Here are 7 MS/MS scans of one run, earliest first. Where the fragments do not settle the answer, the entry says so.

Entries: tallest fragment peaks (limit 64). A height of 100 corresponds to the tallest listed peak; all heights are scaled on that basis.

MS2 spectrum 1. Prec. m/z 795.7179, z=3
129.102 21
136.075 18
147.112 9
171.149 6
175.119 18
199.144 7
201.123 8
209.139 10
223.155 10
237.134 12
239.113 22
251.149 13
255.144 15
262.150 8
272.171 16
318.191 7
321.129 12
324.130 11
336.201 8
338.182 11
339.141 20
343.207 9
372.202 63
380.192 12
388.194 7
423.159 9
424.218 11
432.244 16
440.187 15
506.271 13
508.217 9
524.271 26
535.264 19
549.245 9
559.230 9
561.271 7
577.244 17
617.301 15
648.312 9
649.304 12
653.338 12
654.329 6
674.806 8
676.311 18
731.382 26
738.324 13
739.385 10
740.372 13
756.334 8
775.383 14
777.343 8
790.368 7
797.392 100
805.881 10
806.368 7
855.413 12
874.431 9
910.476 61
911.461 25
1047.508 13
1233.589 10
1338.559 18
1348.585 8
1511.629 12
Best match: SNHTHVVVYDGEHLGSFYAPR, 99%
Mods: none
Theoretical neutral mass: 2384.1298 Da
Explained intensity: 61%
Bond coverage: 15 of 20
Fragment annotation: 136.075 is Y immonium; 171.149 is VV-CO internal; 175.119 is y1; 199.144 is VV internal; 209.139 is HV-CO internal; 223.155 is HL-CO internal; 237.134 is HV internal; 239.113 is HT internal; 251.149 is HL internal; 255.144 is y2-NH3; 272.171 is y2; 321.129 is b3-H2O; 324.130 is GEH internal; 336.201 is HVV internal; 338.182 is THV internal; 339.141 is b3; 343.207 is y3; 380.192 is EHL internal; 388.194 is b7 2+; 423.159 is b4-NH3; 440.187 is b4; 506.271 is y4; 524.271 is y9 2+; 559.230 is b5-H2O; 577.244 is b5; 617.301 is y11 2+; 653.338 is y5; 676.311 is b6; 740.372 is y6; 775.383 is b7; 797.392 is y7; 805.881 is y14 2+; 855.413 is y15 2+; 910.476 is y8; 1233.589 is y11

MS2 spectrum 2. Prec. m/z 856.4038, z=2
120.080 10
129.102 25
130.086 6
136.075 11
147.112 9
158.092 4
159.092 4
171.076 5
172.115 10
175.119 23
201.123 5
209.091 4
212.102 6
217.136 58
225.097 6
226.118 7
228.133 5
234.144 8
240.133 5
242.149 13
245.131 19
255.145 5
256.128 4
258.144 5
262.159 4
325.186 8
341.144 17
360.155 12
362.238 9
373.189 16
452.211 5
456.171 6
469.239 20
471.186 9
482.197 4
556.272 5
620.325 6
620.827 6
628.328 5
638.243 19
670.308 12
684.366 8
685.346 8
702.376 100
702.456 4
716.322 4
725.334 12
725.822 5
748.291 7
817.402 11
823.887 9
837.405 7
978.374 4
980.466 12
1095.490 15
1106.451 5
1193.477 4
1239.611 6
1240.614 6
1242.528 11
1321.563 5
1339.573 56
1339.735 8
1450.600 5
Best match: MLQPFDYDPNEKSK, 99%
Mods: none
Theoretical neutral mass: 1710.7923 Da
Explained intensity: 64%
Bond coverage: 9 of 13
Fragment annotation: 120.080 is F immonium; 129.102 is y1-H2O; 130.086 is y1-NH3; 136.075 is Y immonium; 147.112 is y1; 212.102 is PN internal; 217.136 is a2; 226.118 is QP internal; 234.144 is y2; 240.133 is EK-H2O internal; 242.149 is LQ internal; 245.131 is b2; 258.144 is EK internal; 341.144 is PNE internal; 360.155 is PFD internal; 362.238 is y3; 373.189 is b3; 456.171 is DPNE internal; 469.239 is PNEK internal; 556.272 is PNEKS internal; 638.243 is PFDYD internal; 670.308 is y11 2+; 684.366 is y6-H2O; 685.346 is y6-NH3; 702.376 is y6; 725.334 is y12-H2O 2+; 725.822 is y12-NH3 2+; 817.402 is y7; 980.466 is y8; 1095.490 is y9

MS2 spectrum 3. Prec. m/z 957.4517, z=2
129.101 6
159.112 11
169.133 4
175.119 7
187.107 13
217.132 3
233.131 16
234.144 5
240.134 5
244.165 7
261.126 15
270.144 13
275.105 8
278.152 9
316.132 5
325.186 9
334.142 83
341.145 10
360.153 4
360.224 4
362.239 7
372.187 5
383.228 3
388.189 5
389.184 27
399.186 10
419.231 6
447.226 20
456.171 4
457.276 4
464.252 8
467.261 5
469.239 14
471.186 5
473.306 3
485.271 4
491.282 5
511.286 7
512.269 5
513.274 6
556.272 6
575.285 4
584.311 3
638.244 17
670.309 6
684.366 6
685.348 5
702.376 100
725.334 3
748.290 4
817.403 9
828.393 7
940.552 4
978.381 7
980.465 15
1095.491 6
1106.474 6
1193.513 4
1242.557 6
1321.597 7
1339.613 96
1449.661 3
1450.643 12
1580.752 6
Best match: SVM(ox)LQPFDYDPNEKSK, 99%
Mods: oxidation on M3
Theoretical neutral mass: 1912.8877 Da
Explained intensity: 80%
Bond coverage: 12 of 15
Fragment annotation: 129.101 is y1-H2O; 159.112 is a2; 187.107 is b2; 233.131 is M(ox)L-CO internal; 234.144 is y2; 261.126 is M(ox)L internal; 270.144 is b3-CH4SO; 316.132 is b3-H2O; 334.142 is b3; 341.145 is PNE internal; 360.153 is PFD internal; 362.239 is y3; 372.187 is NEK internal; 383.228 is b4-CH4SO; 389.184 is M(ox)LQ internal; 419.231 is a4; 447.226 is b4; 456.171 is DPNE internal; 469.239 is PNEK internal; 491.282 is y4; 511.286 is b5-CH4SO; 556.272 is PNEKS internal; 575.285 is b5; 638.244 is PFDYD internal; 670.309 is y11 2+; 684.366 is y6-H2O; 685.348 is y6-NH3; 702.376 is y6; 725.334 is y12-H2O 2+; 817.403 is y7; 980.465 is y8; 1095.491 is y9; 1242.557 is y10; 1321.597 is y11-H2O; 1339.613 is y11; 1449.661 is y12-H2O; 1450.643 is y12-NH3; 1580.752 is y13

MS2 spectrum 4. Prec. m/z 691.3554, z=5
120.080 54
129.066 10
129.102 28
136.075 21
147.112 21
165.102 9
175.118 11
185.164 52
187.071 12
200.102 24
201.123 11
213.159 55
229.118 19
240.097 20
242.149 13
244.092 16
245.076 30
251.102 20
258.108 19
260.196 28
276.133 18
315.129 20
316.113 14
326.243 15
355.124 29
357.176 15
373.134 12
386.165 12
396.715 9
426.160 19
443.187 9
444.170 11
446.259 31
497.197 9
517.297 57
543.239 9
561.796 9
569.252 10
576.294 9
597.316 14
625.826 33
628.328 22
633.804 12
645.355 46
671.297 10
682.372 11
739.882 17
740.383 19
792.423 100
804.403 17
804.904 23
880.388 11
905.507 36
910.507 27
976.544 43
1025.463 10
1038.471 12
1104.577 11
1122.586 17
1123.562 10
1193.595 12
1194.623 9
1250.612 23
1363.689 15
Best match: VLLQANRDPDAGIDEAQVEQDAQALFQAGELK, 99%
Mods: none
Theoretical neutral mass: 3451.7219 Da
Explained intensity: 83%
Bond coverage: 17 of 31
Fragment annotation: 120.080 is F immonium; 129.066 is AG internal; 129.102 is y1-H2O; 147.112 is y1; 185.164 is a2; 187.071 is DA internal; 200.102 is QA internal; 201.123 is ID-CO internal; 213.159 is b2; 229.118 is ID internal; 240.097 is EQ-H2O internal; 242.149 is LQ internal; 244.092 is QD internal; 245.076 is DE internal; 258.108 is EQ internal; 260.196 is y2; 276.133 is FQ internal; 315.129 is QDA internal; 316.113 is DEA internal; 326.243 is b3; 355.124 is EQD-H2O internal; 357.176 is QVE internal; 373.134 is EQD internal; 386.165 is DAQA internal; 396.715 is y7 2+; 443.187 is QDAQ internal; 444.170 is DEAQ internal; 446.259 is y4; 517.297 is y5; 561.796 is b10 2+; 569.252 is PDAGID internal; 597.316 is b11 2+; 625.826 is b12 2+; 628.328 is y6-NH3; 645.355 is y6; 682.372 is b13 2+; 739.882 is b14 2+; 740.383 is b14 2+ isotope; 792.423 is y7; 804.403 is b15 2+; 804.904 is b15 2+ isotope; 905.507 is y8; 910.507 is b8; 976.544 is y9; 1104.577 is b10-H2O; 1122.586 is b10

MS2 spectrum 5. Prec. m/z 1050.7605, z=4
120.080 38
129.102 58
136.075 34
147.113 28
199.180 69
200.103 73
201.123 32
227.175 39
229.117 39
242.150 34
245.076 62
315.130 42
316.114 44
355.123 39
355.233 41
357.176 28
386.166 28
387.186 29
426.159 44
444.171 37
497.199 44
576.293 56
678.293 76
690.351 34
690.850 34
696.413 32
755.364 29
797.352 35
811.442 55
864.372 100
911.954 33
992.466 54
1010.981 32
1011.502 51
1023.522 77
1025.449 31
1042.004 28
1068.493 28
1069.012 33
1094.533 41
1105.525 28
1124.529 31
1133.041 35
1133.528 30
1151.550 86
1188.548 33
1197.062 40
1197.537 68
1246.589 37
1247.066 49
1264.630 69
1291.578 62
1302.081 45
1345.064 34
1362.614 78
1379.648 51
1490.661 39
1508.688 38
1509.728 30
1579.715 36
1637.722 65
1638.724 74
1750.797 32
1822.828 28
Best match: LLQANRDPDAGIDEAQVEQDAQALFQ(deam)AGELKWGTDEEK, 50%; alternatively LLQANRDPDAGIDEAQVEQDAQALFQAGELKWGTDEEK at M+1, 25%; alternatively LLQANRDPDAGIDEAQVEQDAQ(deam)ALFQAGELKWGTDEEK, 10%
Fragment annotation for the leading candidate: 120.080 is F immonium; 129.102 is y1-H2O; 147.113 is y1; 199.180 is a2; 227.175 is b2; 242.150 is AGI internal; 315.130 is QDA internal; 316.114 is DEA internal; 355.233 is b3; 357.176 is QVE internal; 386.166 is DAQA internal; 387.186 is y3-H2O; 444.171 is DEAQ internal; 576.293 is b11 2+; 678.293 is y6; 690.351 is b13 2+; 690.850 is b13 2+ isotope; 696.413 is b6; 811.442 is b7; 864.372 is y7; 911.954 is y16 2+; 992.466 is y8; 1011.502 is y18 2+; 1023.522 is b9; 1069.012 is y19 2+; 1124.529 is y20-NH3 2+; 1133.041 is y20 2+; 1188.548 is y21-H2O 2+

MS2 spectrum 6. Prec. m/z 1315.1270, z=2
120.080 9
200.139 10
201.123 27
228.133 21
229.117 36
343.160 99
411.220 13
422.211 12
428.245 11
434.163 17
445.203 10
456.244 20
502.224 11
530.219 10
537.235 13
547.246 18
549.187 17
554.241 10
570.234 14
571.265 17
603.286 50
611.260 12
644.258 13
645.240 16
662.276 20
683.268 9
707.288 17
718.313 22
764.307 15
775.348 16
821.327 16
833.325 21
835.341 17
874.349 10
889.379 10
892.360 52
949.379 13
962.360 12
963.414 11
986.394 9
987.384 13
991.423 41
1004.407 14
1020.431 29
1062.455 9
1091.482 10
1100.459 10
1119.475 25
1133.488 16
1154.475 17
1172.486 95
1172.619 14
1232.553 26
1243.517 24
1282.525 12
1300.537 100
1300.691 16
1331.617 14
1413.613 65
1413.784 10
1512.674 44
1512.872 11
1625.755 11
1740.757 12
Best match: DLNLDGFNDIVIGAPLEDDHGGAVY, 90%
Mods: none
Theoretical neutral mass: 2628.2344 Da
Explained intensity: 27%
Bond coverage: 6 of 24
Fragment annotation: 120.080 is F immonium; 201.123 is a2; 228.133 is GAV internal; 229.117 is b2; 343.160 is b3; 411.220 is APLE internal; 428.245 is a4; 434.163 is DGFN internal; 456.244 is b4; 554.241 is b5-NH3; 570.234 is PLEDD internal; 571.265 is b5; 603.286 is y6; 611.260 is b6-NH3; 718.313 is y7

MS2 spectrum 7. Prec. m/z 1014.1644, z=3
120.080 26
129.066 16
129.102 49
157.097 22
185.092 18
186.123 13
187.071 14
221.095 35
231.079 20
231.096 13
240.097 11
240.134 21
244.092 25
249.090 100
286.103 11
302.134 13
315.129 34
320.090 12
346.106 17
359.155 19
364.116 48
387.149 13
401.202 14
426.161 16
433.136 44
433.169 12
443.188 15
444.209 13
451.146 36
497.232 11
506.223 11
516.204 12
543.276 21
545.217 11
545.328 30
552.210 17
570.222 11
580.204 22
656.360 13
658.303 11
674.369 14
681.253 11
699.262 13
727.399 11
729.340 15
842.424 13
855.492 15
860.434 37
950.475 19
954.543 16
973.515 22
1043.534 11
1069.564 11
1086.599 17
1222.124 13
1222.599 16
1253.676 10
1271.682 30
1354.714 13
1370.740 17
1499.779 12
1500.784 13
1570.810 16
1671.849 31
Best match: M(ox)TDSFTEQADQVTAEVGKLLGEEKVDAI, 90%
Mods: oxidation on M1
Theoretical neutral mass: 3039.4594 Da
Explained intensity: 65%
Bond coverage: 10 of 27
Fragment annotation: 120.080 is F immonium; 129.102 is VG-CO internal; 157.097 is VG internal; 185.092 is b2-CH4SO; 186.123 is GK internal; 187.071 is AD internal; 221.095 is a2; 231.079 is b2-H2O; 231.096 is TE internal; 244.092 is DQ internal; 249.090 is b2; 302.134 is TAE internal; 315.129 is QAD internal; 346.106 is b3-H2O; 359.155 is TEQ internal; 364.116 is b3; 387.149 is b4-CH4SO; 401.202 is VTAE internal; 433.136 is b4-H2O; 443.188 is QADQ internal; 444.209 is DQVT internal; 451.146 is b4; 506.223 is FTEQ internal; 545.328 is y5; 580.204 is b5-H2O; 656.360 is y6-H2O; 674.369 is y6; 681.253 is b6-H2O; 699.262 is b6; 842.424 is y8-H2O; 860.434 is y8; 973.515 is y9; 1069.564 is y10-NH3; 1086.599 is y10; 1222.124 is y23 2+

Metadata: Sample: Homo sapiens. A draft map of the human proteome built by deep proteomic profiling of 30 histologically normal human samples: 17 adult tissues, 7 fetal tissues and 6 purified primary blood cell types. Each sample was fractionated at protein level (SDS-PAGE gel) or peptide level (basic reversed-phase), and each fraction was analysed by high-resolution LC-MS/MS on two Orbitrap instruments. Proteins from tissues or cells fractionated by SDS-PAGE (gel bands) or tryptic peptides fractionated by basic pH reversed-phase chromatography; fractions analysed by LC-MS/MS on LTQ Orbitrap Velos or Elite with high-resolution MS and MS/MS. Sample details: clinical group: histologically normal; time: fetal; material: liver; extract: basic reversed-phase peptide fractionation; method: basic reversed-phase fractionation, LTQ Orbitrap Elite; fraction: 15. Fragmented by HCD.